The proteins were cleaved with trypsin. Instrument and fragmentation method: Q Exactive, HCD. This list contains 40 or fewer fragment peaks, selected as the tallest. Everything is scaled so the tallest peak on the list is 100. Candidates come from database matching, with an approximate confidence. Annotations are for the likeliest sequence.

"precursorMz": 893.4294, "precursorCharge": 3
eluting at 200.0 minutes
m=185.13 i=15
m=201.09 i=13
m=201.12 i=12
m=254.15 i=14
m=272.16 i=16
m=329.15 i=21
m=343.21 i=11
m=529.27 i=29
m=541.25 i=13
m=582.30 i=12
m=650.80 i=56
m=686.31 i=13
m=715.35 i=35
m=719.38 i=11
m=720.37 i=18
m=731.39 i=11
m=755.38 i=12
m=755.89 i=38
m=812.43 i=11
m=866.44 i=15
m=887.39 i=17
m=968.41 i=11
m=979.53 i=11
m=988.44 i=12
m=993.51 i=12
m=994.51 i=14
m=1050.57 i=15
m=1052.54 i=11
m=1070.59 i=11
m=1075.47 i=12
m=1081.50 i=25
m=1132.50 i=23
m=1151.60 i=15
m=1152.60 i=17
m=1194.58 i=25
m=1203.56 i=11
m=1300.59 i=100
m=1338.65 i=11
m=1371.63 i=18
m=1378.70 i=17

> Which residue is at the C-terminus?
Arginine [R].

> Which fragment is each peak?
529.27 is y4; 715.35 is y5 +W; 887.39 is y7 +GD; 988.44 is y8 +T; 1075.47 is y9 +S; 1132.50 is y10 +G; 1300.59 is y12 +PA; 650.80 is y12++; 1371.63 is y13 +A; 686.31 is y13++; 201.09 is b2 +AE; 329.15 is b3 +Q; 968.41 is b10; 1081.50 is b11 +L; 1194.58 is b12 +L; 1378.70 is b14 +LA; 185.13 is internal LA

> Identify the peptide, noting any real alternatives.
AEQPAGEGPMLLLAPAGSTGDWPEQR
P(correct): 90%

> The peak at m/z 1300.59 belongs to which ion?
Assignment for m/z 1300.59: y12, i.e. the last 12 residues (PAGSTGDWPEQR), charge 1+.

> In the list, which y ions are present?
y4, y5, y7, y8, y9, y10, y12 and y13.